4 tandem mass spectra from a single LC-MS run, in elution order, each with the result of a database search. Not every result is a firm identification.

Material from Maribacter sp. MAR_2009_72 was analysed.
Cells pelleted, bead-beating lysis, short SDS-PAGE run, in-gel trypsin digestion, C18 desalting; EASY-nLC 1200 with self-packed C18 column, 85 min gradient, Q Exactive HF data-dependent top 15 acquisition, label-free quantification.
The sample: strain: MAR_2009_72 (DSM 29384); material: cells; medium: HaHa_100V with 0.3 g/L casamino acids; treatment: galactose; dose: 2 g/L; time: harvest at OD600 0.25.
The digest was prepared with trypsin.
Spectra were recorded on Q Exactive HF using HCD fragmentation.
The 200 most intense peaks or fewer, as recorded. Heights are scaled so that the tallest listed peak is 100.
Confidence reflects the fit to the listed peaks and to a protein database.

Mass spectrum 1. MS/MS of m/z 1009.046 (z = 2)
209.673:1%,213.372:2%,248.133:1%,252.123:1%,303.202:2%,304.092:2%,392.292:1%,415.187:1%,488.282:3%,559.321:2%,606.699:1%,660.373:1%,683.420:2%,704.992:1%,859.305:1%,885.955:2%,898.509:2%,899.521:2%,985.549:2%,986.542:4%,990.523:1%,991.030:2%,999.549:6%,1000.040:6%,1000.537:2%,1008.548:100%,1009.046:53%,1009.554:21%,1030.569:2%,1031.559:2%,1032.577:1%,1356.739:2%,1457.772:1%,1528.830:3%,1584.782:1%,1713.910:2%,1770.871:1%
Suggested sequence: VRVNTISQSPTATTAGQGVK with an M+2 precursor [0.85] / VRVNTISQ(+0.98)SPTATTAGQGVK with an M+1 precursor [0.05]
A deamidated peptide is hard to tell from a heavier isotope of the unmodified one.
Bond coverage: 7 of 19
Measured neutral mass: 2016.077 Da (M+2 peak)
Residues whose order the peaks leave open: V1-I6, S7-Q8, P10-T13, G16-Q17, G18-K20
Peaks accounted for for the leading candidate:
303.202,y3
488.282,y5
559.321,y6
660.373,y7
1030.569,y11
683.420,b6
898.509,b8
985.549,b9
999.549,parent-NH3 2+

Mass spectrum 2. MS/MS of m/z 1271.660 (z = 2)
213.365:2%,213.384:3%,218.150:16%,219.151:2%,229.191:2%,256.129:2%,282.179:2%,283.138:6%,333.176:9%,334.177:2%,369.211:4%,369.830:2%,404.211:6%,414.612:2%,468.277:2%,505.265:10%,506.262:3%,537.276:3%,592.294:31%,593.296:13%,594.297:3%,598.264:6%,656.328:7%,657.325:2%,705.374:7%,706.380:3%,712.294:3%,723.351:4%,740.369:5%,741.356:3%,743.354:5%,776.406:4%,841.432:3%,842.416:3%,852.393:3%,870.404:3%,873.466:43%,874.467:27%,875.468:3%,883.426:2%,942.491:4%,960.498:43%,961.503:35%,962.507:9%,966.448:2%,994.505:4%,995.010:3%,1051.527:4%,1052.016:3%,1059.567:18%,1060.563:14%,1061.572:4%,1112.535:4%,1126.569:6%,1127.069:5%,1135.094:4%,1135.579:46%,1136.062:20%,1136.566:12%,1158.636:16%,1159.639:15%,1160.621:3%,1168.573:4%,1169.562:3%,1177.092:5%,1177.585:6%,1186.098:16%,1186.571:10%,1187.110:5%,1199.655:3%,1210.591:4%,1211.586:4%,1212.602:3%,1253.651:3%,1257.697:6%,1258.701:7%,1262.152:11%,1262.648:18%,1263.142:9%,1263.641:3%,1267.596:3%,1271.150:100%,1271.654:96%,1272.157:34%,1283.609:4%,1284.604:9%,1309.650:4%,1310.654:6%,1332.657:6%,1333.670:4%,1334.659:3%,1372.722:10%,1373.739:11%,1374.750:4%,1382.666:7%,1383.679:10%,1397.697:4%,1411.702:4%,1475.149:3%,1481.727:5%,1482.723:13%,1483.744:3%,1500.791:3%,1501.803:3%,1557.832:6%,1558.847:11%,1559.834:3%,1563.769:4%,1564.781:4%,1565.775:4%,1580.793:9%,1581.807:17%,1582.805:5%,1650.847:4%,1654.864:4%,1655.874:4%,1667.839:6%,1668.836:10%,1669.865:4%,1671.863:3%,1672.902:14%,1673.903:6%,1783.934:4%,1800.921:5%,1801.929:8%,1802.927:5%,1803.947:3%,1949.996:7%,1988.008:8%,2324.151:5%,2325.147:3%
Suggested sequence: VATPANWENGKDVVVSPAISTADAK with an M+2 precursor [0.90] / VATPANWEN(+0.98)GKDVVVSPAISTADAK with an M+1 precursor [0.05]
A deamidated peptide is hard to tell from a heavier isotope of the unmodified one.
Bond coverage: 18 of 24
Measured neutral mass: 2541.305 Da (M+2 peak)
Residues whose order the peaks leave open: V1-T3, A5-W7, G10-K11, A24-K25
Peaks accounted for for the leading candidate:
218.150,y2
333.176,y3
404.211,y4
505.265,y5
592.294,y6
705.374,y7
776.406,y8
873.466,y9
960.498,y10
1059.567,y11
1158.636,y12
1257.697,y13
1372.722,y14
1557.832,y16
1671.863,y17
1800.921,y18
1135.094,y22 2+
369.211,b4
740.369,b7
1168.573,b11
1283.609,b12
1382.666,b13
1481.727,b14
741.356,b14 2+
1580.793,b15
1667.839,b16
942.491,y10-H2O
1654.864,y17-NH3
1783.934,y18-NH3
1126.569,y22-NH3 2+
1177.092,y23-NH3 2+
537.276,b6-NH3
723.351,b7-NH3
852.393,b8-NH3
966.448,b9-NH3
1563.769,b15-NH3
1262.152,parent-NH3 2+
256.129,int SPA
282.179,int PAI
283.138,int PAN
598.264,int PANWE
219.151,y2 13C
334.177,y3 13C
593.296,y6 13C
594.297,y6 13C2
706.380,y7 13C
874.467,y9 13C
875.468,y9 13C2
961.503,y10 13C
962.507,y10 13C2
1060.563,y11 13C
1061.572,y11 13C2
1127.069,y22-NH3 2+ 13C
1159.639,y12 13C
1177.585,y23-NH3 2+ 13C
1258.701,y13 13C
1262.648,parent-NH3 2+ 13C
1263.142,parent-NH3 2+ 13C2
1263.641,parent-NH3 2+ 13C3
1284.604,b12 13C
1383.679,b13 13C
1482.723,b14 13C
1558.847,y16 13C
1564.781,b15-NH3 13C
1565.775,b15-NH3 13C2
1581.807,b15 13C
1582.805,b15 13C2
1655.874,y17-NH3 13C
1668.836,b16 13C
1801.929,y18 13C
1802.927,y18 13C2

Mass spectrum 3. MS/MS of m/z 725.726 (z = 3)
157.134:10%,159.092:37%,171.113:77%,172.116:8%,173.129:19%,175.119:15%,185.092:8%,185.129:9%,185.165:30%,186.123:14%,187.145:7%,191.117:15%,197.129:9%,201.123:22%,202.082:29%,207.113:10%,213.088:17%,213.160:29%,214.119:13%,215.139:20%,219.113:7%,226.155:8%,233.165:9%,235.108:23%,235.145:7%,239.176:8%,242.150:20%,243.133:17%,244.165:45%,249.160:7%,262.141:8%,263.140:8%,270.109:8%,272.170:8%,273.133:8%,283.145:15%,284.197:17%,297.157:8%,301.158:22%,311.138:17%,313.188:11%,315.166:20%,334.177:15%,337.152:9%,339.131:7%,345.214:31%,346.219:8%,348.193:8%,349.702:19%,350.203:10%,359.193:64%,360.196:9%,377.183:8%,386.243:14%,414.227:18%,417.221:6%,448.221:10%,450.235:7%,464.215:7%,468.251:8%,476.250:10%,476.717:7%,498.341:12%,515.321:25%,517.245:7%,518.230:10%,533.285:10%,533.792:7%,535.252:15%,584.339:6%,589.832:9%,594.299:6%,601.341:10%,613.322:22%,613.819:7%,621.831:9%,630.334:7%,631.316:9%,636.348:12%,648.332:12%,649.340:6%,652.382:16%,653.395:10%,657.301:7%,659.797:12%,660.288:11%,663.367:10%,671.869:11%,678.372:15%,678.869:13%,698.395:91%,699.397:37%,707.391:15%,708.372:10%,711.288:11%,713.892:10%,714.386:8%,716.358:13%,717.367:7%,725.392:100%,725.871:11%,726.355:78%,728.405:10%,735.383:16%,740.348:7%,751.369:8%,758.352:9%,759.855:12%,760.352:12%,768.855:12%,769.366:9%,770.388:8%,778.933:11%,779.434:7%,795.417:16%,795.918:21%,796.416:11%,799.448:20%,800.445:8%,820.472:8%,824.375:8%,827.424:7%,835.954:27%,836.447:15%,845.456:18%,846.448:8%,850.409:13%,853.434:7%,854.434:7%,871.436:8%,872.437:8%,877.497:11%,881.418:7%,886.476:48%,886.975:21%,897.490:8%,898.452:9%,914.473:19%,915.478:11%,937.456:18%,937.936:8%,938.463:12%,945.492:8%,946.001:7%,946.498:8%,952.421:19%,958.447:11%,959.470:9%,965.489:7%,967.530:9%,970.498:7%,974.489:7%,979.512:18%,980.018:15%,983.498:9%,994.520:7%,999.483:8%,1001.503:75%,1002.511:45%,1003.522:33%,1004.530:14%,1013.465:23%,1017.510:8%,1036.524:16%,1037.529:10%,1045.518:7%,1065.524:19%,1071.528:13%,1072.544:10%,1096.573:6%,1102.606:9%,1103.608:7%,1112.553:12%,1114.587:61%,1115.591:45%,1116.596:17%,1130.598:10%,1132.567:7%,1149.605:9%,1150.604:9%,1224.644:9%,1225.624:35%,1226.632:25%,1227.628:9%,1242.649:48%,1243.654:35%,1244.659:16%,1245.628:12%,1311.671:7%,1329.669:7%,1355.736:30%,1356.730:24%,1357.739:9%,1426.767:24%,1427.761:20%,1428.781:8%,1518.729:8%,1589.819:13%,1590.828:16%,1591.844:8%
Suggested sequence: AVLSNVYAIQLSDFHGITPK with an M+2 precursor [0.80] / AVLSN(+0.98)VYAIQLSDFHGITPK with an M+1 precursor [0.15]
A deamidated peptide is hard to tell from a heavier isotope of the unmodified one.
Measured neutral mass: 2174.156 Da (M+2 peak)
Peaks accounted for for the leading candidate:
244.165,y2
345.214,y3
515.321,y5
652.382,y6
799.448,y7
914.473,y8
1001.503,y9
1114.587,y10
1242.649,y11
621.831,y11 2+
1355.736,y12
678.372,y12 2+
1426.767,y13
713.892,y13 2+
1589.819,y14
795.417,y14 2+
945.492,y17 2+
171.113,b2
284.197,b3
584.339,b6
226.155,y2-H2O
249.160,y5-H2O 2+
983.498,y9-H2O
1096.573,y10-H2O
1224.644,y11-H2O
1225.624,y11-NH3
613.322,y11-NH3 2+
835.954,y15-H2O 2+
468.251,b5-NH3
297.157,int LSN-H2O
313.188,int AIQ
315.166,int LSN
334.177,int VYA
348.193,int YAI
377.183,int NVY
448.221,int NVYA
464.215,int SNVY
476.250,int YAIQ
172.116,b2 13C
346.219,y3 13C
613.819,y11-NH3 2+ 13C
678.869,y12 2+ 13C
795.918,y14 2+ 13C
796.416,y14 2+ 13C2
800.445,y7 13C
915.478,y8 13C
946.001,y17 2+ 13C
946.498,y17 2+ 13C2
1002.511,y9 13C
1003.522,y9 13C2
1004.530,y9 13C3
1115.591,y10 13C
1116.596,y10 13C2
1226.632,y11-NH3 13C
1227.628,y11-NH3 13C2
1243.654,y11 13C
1244.659,y11 13C2
1356.730,y12 13C
1357.739,y12 13C2
1427.761,y13 13C
1590.828,y14 13C
1591.844,y14 13C2

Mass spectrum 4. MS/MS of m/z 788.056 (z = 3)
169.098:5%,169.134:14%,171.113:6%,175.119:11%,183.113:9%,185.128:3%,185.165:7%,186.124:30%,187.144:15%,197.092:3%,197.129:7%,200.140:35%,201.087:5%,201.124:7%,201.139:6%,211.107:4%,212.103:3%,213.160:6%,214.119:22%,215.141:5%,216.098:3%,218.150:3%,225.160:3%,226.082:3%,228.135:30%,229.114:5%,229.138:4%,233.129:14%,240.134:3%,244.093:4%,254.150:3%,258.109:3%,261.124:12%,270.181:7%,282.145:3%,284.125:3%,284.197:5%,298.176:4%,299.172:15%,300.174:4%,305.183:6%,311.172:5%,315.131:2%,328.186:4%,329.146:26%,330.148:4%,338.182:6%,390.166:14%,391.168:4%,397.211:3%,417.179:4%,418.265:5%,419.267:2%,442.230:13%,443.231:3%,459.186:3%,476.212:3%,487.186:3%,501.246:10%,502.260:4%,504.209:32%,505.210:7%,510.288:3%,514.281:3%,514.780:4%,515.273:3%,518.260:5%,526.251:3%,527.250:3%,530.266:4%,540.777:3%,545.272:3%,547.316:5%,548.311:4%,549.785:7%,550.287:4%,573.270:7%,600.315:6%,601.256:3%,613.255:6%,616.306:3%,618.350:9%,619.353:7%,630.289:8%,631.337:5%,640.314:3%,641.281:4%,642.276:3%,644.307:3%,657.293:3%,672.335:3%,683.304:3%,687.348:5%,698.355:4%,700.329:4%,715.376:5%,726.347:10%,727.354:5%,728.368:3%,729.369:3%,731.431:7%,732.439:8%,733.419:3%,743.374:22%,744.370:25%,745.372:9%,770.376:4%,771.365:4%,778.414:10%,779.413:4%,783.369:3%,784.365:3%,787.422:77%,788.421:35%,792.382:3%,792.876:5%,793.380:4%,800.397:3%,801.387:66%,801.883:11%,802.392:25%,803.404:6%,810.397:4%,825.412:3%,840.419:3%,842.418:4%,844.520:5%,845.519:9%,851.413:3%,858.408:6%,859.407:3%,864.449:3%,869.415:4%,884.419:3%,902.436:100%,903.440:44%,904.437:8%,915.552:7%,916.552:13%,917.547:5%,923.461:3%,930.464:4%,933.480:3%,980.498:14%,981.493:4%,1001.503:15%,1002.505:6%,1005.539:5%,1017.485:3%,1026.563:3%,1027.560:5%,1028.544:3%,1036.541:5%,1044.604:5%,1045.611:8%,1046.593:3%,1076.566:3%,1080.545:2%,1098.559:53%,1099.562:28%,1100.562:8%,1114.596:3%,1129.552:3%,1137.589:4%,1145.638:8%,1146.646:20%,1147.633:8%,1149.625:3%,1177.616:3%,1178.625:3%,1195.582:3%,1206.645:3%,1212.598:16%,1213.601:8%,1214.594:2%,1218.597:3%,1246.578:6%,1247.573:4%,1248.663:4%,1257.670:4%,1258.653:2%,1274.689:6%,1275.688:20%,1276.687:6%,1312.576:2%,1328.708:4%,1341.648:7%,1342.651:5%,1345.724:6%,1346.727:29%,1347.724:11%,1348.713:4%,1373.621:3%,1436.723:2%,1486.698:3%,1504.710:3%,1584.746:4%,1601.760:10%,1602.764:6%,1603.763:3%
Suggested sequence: NVDLM(+15.99)GLPYENPVTGGSVYYR with an M+2 precursor [0.50] / NVDLMGLP(+15.99)YENPVTGGSVYYR with an M+2 precursor [0.40]
The fragments leave the site open.
Measured neutral mass: 2361.146 Da (M+2 peak)
Peaks accounted for for the leading candidate:
175.119,y1
338.182,y2
501.246,y3
600.315,y4
687.348,y5
744.370,y6
801.387,y7
902.436,y8
1001.503,y9
1098.559,y10
549.785,y10 2+
1212.598,y11
1341.648,y12
1504.710,y13
1601.760,y14
214.119,b2
329.146,b3
442.230,b4
784.365,y7-NH3
884.419,y8-H2O
1080.545,y10-H2O
540.777,y10-H2O 2+
1195.582,y11-NH3
1486.698,y13-H2O
1584.746,y14-NH3
792.382,y14-H2O 2+
792.876,y14-NH3 2+
197.092,b2-NH3
186.124,a2
169.134,int PV-CO
171.113,int GL
183.113,int VT-H2O
197.129,int PV
201.124,int VT
212.103,int NP
216.098,int TGG
226.082,int EN-H2O
233.129,int PY-CO
244.093,int EN
261.124,int PY
298.176,int PVT
311.172,int NPV
328.186,int VDL
390.166,int PYE
504.209,int PYEN
700.329,int PYENPV
330.148,b3 13C
391.168,int PYE 13C
443.231,b4 13C
505.210,int PYEN 13C
550.287,y10 2+ 13C
745.372,y6 13C
793.380,y14-NH3 2+ 13C
802.392,y7 13C
903.440,y8 13C
904.437,y8 13C2
1002.505,y9 13C
1099.562,y10 13C
1100.562,y10 13C2
1213.601,y11 13C
1214.594,y11 13C2
1342.651,y12 13C
1602.764,y14 13C
1603.763,y14 13C2